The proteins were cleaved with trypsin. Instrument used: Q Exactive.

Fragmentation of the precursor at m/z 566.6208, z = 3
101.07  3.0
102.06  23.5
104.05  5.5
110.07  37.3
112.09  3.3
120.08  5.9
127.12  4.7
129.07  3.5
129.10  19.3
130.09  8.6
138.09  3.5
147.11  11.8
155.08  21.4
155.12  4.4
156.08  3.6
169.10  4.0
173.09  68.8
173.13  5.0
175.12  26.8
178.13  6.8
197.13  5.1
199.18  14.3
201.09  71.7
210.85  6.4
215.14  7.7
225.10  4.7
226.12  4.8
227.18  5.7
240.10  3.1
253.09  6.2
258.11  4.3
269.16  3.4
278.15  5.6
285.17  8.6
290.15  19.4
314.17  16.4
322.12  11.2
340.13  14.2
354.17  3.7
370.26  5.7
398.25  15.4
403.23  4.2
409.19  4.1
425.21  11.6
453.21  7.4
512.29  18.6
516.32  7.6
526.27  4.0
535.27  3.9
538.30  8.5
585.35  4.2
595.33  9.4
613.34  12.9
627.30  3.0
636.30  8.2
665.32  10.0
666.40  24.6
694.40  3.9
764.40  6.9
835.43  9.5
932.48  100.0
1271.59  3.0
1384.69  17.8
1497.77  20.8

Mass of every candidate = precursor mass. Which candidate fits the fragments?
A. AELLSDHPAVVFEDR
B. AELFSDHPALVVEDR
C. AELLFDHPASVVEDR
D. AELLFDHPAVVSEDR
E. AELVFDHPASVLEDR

A

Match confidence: confident
Labelled peaks:
mz,ion
102.06,imm. E
110.07,imm. H
112.09,imm. R-NH3
120.08,imm. F
169.10,PA internal
173.09,a2
175.12,y1
199.18,LL-CO internal
201.09,b2
225.10,DH-CO internal
227.18,LL internal
253.09,DH internal
290.15,y2
314.17,b3
322.12,SDH-H2O internal
340.13,SDH internal
453.21,LSDH internal
526.27,y9-H2O++
535.27,y9++
627.30,y11-H2O++
636.30,y11++
665.32,y5
764.40,y6
835.43,y7
932.48,y8
1271.59,y11
1384.69,y12
1497.77,y13